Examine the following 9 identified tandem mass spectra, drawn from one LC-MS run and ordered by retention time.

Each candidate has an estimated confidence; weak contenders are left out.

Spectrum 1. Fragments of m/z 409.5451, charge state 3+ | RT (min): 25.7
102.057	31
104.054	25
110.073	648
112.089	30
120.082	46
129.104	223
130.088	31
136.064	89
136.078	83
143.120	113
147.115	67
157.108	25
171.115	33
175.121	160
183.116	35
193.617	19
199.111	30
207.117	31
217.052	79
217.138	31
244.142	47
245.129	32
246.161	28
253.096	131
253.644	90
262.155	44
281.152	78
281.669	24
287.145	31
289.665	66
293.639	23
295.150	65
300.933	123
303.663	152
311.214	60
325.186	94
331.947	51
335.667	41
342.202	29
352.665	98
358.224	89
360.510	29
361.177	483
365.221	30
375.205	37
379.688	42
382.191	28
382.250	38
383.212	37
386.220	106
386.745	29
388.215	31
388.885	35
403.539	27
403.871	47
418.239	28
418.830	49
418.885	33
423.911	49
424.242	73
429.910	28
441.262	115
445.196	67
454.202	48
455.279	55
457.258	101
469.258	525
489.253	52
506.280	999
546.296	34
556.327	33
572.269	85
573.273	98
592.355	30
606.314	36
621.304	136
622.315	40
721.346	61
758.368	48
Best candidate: RSPQHDPFSR
Match probability: 99%
Fragment ions:
immonium H 110.073
immonium R-NH3 112.089
immonium F 120.082
y1 175.121
b2 244.142
y2-NH3 245.129
internal-HD 253.096
y4²⁺ 253.644
y2 262.155
b5-NH3²⁺ 295.150
b5²⁺ 303.663
b6-NH3²⁺ 352.665
b6²⁺ 361.177
y6²⁺ 379.688
precursor-H2O³⁺ 403.539
precursor-NH3³⁺ 403.871
a4 441.262
b4 469.258
y4-NH3 489.253
y4 506.280
b5 606.314
y5 621.304
b6 721.346
y6 758.368

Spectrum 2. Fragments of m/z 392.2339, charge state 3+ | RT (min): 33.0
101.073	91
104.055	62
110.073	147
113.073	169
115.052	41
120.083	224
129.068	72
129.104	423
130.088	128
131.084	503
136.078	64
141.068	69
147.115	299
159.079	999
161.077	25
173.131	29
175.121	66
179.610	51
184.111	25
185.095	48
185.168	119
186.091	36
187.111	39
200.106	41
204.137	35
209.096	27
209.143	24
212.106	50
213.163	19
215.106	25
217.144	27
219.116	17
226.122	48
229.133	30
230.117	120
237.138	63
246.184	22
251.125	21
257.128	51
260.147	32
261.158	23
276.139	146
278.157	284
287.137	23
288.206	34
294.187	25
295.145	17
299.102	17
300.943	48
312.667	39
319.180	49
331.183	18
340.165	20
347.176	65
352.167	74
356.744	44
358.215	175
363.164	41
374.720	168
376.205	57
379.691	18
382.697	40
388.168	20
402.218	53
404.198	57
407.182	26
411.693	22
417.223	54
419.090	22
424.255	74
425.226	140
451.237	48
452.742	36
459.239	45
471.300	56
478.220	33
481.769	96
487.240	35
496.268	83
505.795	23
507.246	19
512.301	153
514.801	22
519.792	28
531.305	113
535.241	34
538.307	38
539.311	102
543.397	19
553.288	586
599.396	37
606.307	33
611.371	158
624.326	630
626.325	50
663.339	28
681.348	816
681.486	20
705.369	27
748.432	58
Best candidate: IVDVHVSHLR
Match probability: 90%
Fragment ions:
immonium H 110.073
y1 175.121
a2 185.168
b2 213.163
y2 288.206
y6²⁺ 374.720
y7²⁺ 424.255
y8²⁺ 481.769
y4 512.301
y9²⁺ 531.305
y5 611.371
y6 748.432
Likely interfering peptide: TGAGAFMK [z=2] - y1 147.115, b2 159.079, b3 230.117, y2 278.157, b4 287.137, y3 425.226, y4 496.268, y5 553.288, y6 624.326, y7 681.348

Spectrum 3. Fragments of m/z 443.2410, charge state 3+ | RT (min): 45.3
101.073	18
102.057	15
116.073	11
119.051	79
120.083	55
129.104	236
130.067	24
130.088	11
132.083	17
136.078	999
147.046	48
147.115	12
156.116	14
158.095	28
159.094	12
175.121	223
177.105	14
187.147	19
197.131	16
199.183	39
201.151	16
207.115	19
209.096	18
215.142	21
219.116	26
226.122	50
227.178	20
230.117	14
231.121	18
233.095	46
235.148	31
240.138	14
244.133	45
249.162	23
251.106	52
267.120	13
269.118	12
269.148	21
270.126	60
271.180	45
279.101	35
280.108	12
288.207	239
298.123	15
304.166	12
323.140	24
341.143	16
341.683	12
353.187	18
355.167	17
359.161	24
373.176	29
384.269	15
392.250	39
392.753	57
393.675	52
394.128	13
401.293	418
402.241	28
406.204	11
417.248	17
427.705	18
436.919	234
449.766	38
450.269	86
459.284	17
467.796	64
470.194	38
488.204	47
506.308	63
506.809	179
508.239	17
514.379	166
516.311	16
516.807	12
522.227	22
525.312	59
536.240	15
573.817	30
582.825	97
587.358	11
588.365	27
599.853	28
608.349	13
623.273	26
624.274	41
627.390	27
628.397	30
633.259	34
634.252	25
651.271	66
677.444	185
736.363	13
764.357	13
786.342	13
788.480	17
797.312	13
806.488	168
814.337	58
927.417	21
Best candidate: YDDKEYLILR
Match probability: 99%
Fragment ions:
immonium E 102.057
immonium Y 136.078
y1-NH3 158.095
y1 175.121
internal-LI-CO 199.183
y3²⁺ 201.151
internal-LI 227.178
internal-DK 244.133
a2 251.106
y2-NH3 271.180
b2 279.101
y2 288.207
internal-DKE-H2O 355.167
internal-DDK 359.161
internal-DKE 373.176
y3-NH3 384.269
b3 394.128
y3 401.293
internal-EYL 406.204
y7-NH3²⁺ 459.284
y7²⁺ 467.796
internal-DDKE 488.204
y4 514.379
b4 522.227
y8²⁺ 525.312
internal-DKEY 536.240
y9-H2O²⁺ 573.817
y9²⁺ 582.825
a5 623.273
b5-H2O 633.259
b5 651.271
y5 677.444
a6 786.342
y6-H2O 788.480
b6-NH3 797.312
y6 806.488
b6 814.337
b7 927.417

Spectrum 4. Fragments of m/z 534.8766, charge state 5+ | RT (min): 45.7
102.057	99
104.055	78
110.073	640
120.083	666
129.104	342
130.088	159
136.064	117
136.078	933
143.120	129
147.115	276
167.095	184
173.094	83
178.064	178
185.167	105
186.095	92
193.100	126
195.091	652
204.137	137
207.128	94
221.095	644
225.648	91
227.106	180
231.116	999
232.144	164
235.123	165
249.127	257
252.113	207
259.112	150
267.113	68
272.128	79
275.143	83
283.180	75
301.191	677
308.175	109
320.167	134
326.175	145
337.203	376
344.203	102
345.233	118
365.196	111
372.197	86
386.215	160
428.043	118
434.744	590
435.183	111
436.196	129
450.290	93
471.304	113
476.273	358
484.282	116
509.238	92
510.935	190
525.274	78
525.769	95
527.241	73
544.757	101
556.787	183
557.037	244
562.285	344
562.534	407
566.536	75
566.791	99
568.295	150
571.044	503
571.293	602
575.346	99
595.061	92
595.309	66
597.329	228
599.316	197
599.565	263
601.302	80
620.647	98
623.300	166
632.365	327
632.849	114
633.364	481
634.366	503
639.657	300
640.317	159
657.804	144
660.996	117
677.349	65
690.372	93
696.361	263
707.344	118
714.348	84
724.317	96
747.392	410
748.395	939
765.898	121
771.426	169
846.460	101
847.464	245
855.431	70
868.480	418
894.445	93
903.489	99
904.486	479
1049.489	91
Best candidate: EFIGHGIGPTMHEAPEVPHYGLPGK
Match probability: 99%
Fragment ions:
a1 102.057
immonium M 104.055
immonium H 110.073
immonium F 120.083
y1-H2O 129.104
y1-NH3 130.088
immonium Y 136.078
y1 147.115
y2 204.137
a2 249.127
internal-GHG 252.113
b2-H2O 259.112
y3-H2O 283.180
y3 301.191
internal-IGH 308.175
internal-PEV 326.175
internal-IGHG 365.196
b3-H2O 372.197
y7²⁺ 386.215
y8²⁺ 434.744
y5 471.304
y9²⁺ 484.282
y14³⁺ 510.935
internal-PHYGL 568.295
y11²⁺ 597.329
y17³⁺ 620.647
b6-H2O 623.300
y12²⁺ 632.849
y6 634.366
y18³⁺ 639.657
y19³⁺ 677.349
y20³⁺ 696.361
y14²⁺ 765.898
y7 771.426
y8 868.480
Likely interfering peptide: YGVDGVMIGR [z=2] - b2 221.095, y2 232.144, b3 320.167, y4 476.273, y5 575.346, y6 632.365, y7 747.392, y8 846.460, y9 903.489

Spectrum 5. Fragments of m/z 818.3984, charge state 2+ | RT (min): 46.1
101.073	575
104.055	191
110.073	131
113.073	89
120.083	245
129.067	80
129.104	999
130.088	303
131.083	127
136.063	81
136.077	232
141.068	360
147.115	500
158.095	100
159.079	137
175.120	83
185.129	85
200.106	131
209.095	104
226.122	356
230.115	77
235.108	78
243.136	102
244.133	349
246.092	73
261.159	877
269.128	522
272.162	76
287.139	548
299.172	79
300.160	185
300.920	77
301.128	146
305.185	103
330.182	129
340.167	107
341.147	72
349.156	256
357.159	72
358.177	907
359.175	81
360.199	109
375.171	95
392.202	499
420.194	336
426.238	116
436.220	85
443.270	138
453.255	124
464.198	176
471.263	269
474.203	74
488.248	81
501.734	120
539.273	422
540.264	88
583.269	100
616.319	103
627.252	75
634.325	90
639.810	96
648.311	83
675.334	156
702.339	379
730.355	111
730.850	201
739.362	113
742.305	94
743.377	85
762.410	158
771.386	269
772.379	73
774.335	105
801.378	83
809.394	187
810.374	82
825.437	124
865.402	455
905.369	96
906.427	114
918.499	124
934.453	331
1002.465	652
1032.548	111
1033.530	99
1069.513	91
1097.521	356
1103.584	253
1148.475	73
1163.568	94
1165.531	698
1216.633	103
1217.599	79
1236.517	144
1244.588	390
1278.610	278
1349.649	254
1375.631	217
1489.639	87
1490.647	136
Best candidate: GTQALYHYYFMNK
Match probability: 99%
Fragment ions:
immonium Q 101.073
immonium M 104.055
immonium H 110.073
immonium F 120.083
y1-H2O 129.104
y1-NH3 130.088
a2 131.083
immonium Y 136.077
b2-H2O 141.068
y1 147.115
b2 159.079
internal-AL 185.129
internal-QA 200.106
internal-TQ 230.115
y2-NH3 244.133
internal-MN 246.092
y2 261.159
b3-H2O 269.128
b3 287.139
a4 330.182
b4-H2O 340.167
b4-NH3 341.147
b4 358.177
y3-NH3 375.171
y3 392.202
a5 443.270
b5-H2O 453.255
internal-YHY 464.198
b5 471.263
y7²⁺ 501.734
y4 539.273
b9-H2O²⁺ 540.264
y8²⁺ 583.269
b6-H2O 616.319
b6 634.325
y9²⁺ 639.810
y10²⁺ 675.334
y5 702.339
y11-NH3²⁺ 730.850
y11²⁺ 739.362
b7 771.386
precursor-H2O²⁺ 809.394
y6 865.402
b8 934.453
y7 1002.465
b9 1097.521
y8 1165.531
b10 1244.588
y9 1278.610
y10 1349.649
b11 1375.631

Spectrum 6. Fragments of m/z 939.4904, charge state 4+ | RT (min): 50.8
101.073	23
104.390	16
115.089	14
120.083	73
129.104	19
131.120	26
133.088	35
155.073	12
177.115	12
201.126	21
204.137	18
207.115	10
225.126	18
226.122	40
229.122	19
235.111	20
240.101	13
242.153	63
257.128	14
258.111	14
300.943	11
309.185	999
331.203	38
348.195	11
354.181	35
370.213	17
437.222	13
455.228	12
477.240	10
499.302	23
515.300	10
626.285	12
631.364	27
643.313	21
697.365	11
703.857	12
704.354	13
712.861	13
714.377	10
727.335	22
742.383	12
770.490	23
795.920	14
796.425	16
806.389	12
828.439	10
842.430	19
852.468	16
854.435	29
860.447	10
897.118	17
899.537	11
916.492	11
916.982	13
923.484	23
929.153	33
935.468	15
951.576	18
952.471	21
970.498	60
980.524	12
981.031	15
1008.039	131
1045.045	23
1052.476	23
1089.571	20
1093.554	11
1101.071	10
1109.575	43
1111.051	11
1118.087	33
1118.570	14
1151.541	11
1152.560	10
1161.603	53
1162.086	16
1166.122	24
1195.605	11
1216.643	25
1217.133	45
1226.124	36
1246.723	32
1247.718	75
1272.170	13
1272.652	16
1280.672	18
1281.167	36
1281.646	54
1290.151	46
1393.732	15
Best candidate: EVVKEEQQPQQTLEEQQLSFFEEPVKQPAPSK
Match probability: 99%
Fragment ions:
immonium Q 101.073
immonium F 120.083
y1-H2O 129.104
a2 201.126
b2 229.122
y3 331.203
b8-NH3²⁺ 477.240
y5 499.302
b12-H2O²⁺ 703.857
b12-NH3²⁺ 704.354
b12²⁺ 712.861
b6 714.377
y14²⁺ 795.920
y14²⁺ iso1 796.425
b7 842.430
y15²⁺ 852.468
y16²⁺ 916.492
y24³⁺ 929.153
y9 951.576
b8 970.498
y17²⁺ 980.524
y17²⁺ iso1 981.031
y18²⁺ 1045.045
y19-NH3²⁺ 1101.071
y19²⁺ 1109.575
b28³⁺ 1118.570
y20²⁺ 1166.122
b10 1195.605
y21²⁺ 1216.643
y22-NH3²⁺ 1272.170
y22²⁺ 1280.672
y22²⁺ iso1 1281.167

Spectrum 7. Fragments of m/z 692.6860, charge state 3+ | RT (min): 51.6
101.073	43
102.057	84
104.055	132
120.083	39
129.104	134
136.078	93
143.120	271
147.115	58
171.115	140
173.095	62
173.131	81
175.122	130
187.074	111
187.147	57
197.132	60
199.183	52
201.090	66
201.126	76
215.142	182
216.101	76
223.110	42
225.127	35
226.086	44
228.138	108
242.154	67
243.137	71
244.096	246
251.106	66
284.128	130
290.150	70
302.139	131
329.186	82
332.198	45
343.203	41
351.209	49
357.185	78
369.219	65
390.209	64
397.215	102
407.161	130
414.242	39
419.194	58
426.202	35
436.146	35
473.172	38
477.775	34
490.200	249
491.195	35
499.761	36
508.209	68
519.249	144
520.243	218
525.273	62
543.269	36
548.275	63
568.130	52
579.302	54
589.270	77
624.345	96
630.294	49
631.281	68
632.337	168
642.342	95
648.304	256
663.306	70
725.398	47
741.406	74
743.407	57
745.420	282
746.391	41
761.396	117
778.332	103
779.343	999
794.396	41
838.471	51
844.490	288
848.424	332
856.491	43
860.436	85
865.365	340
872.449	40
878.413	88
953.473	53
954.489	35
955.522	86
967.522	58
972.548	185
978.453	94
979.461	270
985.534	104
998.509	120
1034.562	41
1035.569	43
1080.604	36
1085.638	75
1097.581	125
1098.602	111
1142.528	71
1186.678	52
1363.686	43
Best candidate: GLGEPMKGIDVMSLQTEDR
Match probability: 99%
Fragment ions:
immonium Q 101.073
immonium E 102.057
immonium M 104.055
a2 143.120
b2 171.115
y1 175.122
b3 228.138
internal-GEP 284.128
y2 290.150
a4 329.186
internal-LQT 343.203
b4 357.185
internal-LGEP 397.215
internal-KGID 414.242
y3 419.194
b10²⁺ 499.761
y4 520.243
y5-H2O 630.294
y5-NH3 631.281
internal-PMKGID 642.342
y5 648.304
y13²⁺ 746.391
y6 761.396
y7 848.424
y15²⁺ 860.436
y17²⁺ 953.473
y8 979.461
b10 998.509
b11 1097.581

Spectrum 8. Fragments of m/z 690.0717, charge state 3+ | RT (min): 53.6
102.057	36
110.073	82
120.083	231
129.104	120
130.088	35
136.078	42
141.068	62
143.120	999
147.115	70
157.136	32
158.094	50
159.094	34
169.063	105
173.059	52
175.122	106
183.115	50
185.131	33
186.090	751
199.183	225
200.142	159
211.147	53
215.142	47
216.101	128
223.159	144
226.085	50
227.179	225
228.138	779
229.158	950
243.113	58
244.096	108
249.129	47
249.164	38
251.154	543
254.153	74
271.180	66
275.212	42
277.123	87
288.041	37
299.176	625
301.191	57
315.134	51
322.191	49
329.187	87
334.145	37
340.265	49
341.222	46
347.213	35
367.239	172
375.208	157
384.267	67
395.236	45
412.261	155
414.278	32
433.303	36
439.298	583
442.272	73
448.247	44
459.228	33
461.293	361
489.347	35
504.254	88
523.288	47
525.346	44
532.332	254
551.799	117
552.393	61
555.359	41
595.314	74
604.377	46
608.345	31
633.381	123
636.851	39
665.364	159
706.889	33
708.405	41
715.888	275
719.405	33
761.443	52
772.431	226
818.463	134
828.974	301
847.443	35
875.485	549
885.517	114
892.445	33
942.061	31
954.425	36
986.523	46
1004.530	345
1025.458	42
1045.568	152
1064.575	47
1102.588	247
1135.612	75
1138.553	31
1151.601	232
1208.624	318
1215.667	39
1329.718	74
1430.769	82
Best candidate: ANLIIITGGLGPTQDDLTKK
Match probability: 99%
Fragment ions:
y1-H2O 129.104
y1-NH3 130.088
y1 147.115
a2 158.094
b2-NH3 169.063
b2 186.090
internal-TGG 216.101
internal-GGL 228.138
a3 271.180
y2 275.212
b3 299.176
internal-ITGG 329.187
internal-LII 340.265
internal-NLI 341.222
a4 384.267
b4-NH3 395.236
b4 412.261
y4 489.347
y9²⁺ 523.288
b5 525.346
y10²⁺ 551.799
y5 604.377
y11²⁺ 608.345
y12²⁺ 636.851
y13²⁺ 665.364
y14-H2O²⁺ 706.889
y14²⁺ 715.888
y6 719.405
y15²⁺ 772.431
y16²⁺ 828.974
y17²⁺ 885.517
y18²⁺ 942.061
y9 1045.568
y10 1102.588
y11 1215.667
y13 1329.718
y14 1430.769

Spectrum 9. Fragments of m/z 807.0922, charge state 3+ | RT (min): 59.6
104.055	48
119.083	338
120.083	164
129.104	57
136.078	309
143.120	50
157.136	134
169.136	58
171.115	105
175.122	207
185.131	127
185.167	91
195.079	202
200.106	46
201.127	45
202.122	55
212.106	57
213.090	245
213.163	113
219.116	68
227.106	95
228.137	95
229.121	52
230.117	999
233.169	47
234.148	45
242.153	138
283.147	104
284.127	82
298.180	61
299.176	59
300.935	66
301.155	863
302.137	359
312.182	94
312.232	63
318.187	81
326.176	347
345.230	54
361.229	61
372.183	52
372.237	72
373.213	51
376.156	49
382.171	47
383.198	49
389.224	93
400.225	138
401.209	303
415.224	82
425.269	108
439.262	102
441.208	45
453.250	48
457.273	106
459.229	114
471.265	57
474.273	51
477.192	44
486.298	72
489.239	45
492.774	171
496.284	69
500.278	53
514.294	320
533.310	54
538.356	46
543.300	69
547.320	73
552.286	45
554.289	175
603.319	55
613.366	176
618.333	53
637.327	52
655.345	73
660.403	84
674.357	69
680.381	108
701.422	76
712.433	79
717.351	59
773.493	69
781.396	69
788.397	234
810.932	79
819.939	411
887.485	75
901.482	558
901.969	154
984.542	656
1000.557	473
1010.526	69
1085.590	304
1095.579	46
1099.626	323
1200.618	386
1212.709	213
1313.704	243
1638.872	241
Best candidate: TQAVAFYPDIIDTPGEYILHR
Match probability: 99%
Fragment ions:
immonium F 120.083
immonium Y 136.078
internal-AV-CO 143.120
internal-AV 171.115
y1 175.122
internal-QA 200.106
internal-DI-CO 201.127
a2 202.122
b2-H2O 212.106
b2-NH3 213.090
internal-AF 219.116
internal-DI 229.121
b2 230.117
internal-AVA 242.153
b3-H2O 283.147
b3-NH3 284.127
internal-QAV 299.176
b3 301.155
y2 312.182
internal-VAF 318.187
internal-PDI 326.176
internal-YPD 376.156
b4-NH3 383.198
internal-AVAF 389.224
b4 400.225
y3 425.269
internal-PDII 439.262
b5-H2O 453.250
b5 471.265
internal-YPDI 489.239
y8²⁺ 492.774
y4 538.356
y9²⁺ 543.300
internal-PDIID 554.289
b6 618.333
y5 701.422
b7 781.396
y14-H2O²⁺ 810.932
y14²⁺ 819.939
y7 887.485
y15²⁺ 901.482
y8 984.542
y17²⁺ 1010.526
y9 1085.590
y19²⁺ 1095.579
y10 1200.618
y11 1313.704
y14 1638.872

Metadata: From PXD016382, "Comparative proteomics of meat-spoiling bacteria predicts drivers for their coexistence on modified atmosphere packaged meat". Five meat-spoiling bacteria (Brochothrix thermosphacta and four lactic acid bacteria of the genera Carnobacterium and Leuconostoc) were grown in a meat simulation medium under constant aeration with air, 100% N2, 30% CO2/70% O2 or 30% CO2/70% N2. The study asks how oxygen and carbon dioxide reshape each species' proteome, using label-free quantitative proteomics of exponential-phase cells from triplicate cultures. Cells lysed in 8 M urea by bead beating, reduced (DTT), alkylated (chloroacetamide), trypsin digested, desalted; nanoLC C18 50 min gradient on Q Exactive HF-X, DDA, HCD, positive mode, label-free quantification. The sample: material: bacterial cells; medium: meat simulation medium; time: exponential growth phase. Enzyme used for proteolysis: trypsin. Spectra were recorded on Q Exactive HF-X using HCD fragmentation.